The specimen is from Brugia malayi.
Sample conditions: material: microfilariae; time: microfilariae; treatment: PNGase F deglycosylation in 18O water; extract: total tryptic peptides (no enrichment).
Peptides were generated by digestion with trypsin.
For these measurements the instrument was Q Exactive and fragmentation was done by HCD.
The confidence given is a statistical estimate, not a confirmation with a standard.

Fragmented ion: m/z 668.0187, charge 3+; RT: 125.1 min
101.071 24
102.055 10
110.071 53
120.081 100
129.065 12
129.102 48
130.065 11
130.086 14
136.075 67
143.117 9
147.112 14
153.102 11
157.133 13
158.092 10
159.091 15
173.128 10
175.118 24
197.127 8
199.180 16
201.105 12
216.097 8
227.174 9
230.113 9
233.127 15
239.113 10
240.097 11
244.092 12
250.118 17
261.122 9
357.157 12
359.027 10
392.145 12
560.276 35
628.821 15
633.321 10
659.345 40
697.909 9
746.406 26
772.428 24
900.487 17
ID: LKFEDIPMQQLVNEAAR
Certainty: good, 90%
Calculated mass: 2001.0353 Da; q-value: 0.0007; Taxon: Brugia malayi; Stretches of unproven order: L1-D5, P7-Q9, N13-A16
Ions assigned: 175.118 -> y1, 560.276 -> y5, 659.345 -> y6, 772.428 -> y7, 900.487 -> y8, 628.821 -> y11^2+, 633.321 -> b5, 746.406 -> b6, 158.092 -> y1-NH3, 357.157 -> internal-PMQ, 392.145 -> internal-FED, 101.071 -> immonium Q, 102.055 -> immonium E, 120.081 -> immonium F